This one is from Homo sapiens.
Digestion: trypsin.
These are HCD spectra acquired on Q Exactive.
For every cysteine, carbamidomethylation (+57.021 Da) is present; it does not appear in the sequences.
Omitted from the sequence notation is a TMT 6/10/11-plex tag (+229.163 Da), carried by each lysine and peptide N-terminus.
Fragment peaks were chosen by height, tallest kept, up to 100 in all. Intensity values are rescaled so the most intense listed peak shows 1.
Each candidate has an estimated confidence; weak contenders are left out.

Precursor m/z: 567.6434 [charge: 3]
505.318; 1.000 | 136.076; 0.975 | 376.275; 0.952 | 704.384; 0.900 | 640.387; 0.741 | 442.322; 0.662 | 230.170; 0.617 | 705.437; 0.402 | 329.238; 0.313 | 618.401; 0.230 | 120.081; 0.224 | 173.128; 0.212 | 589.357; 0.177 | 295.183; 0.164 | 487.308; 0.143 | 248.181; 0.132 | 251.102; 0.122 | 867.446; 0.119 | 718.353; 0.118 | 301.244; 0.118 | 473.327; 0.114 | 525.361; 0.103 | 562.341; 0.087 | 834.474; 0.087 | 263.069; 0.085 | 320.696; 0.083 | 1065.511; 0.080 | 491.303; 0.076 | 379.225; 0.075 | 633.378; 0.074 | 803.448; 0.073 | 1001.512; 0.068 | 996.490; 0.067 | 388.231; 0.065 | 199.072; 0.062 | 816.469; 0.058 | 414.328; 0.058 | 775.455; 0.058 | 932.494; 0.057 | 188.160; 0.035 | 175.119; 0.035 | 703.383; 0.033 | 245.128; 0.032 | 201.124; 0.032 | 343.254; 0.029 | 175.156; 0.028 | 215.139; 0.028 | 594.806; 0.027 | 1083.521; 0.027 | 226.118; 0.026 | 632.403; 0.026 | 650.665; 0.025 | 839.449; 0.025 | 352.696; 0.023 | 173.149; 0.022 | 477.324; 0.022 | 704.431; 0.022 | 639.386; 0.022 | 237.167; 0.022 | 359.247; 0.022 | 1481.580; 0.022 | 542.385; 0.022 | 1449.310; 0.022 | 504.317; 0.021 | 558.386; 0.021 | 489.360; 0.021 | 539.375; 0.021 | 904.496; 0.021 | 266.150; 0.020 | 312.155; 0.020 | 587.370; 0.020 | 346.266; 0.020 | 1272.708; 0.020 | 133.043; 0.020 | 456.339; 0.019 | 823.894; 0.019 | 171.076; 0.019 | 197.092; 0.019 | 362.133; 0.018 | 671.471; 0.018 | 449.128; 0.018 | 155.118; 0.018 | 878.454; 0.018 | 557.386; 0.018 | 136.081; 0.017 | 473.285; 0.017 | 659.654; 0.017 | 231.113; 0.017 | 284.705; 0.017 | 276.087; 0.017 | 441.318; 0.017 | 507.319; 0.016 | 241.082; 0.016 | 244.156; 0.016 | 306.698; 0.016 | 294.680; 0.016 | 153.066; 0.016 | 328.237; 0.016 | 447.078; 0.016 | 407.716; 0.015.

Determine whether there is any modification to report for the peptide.
Yes. Reportable: oxidation on M3.

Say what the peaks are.
136.076 (immonium Y) | 173.128 (internal SL-CO) | 201.124 (internal SL) | 230.170 (cleaved tag) | 244.156 (y2-H2O++) | 263.069 (internal M[Oxidation]D) | 301.244 (a1) | 329.238 (b1) | 359.247 (y1-NH3) | 376.275 (y1) | 414.328 (a2) | 442.322 (b2) | 487.308 (y2-H2O) | 505.318 (y2) | 525.361 (b3-CH4SO) | 589.357 (b3) | 618.401 (y3) | 640.387 (b4-CH4SO) | 704.384 (b4) | 705.437 (y4) | 803.448 (b5-CH4SO) | 816.469 (y5-H2O) | 834.474 (y5) | 839.449 (a5) | 867.446 (b5) | 932.494 (b6-CH4SO) | 996.490 (b6) | 1065.511 (b7-H2O) | 1083.521 (b7)

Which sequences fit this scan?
{"VIM[Oxidation]DYESLEK": 0.99}

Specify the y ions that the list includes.
y1, y2, y3, y4 and y5.

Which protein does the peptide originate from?
Purine nucleoside phosphorylase (PNP, P00491), residues 245 to 254.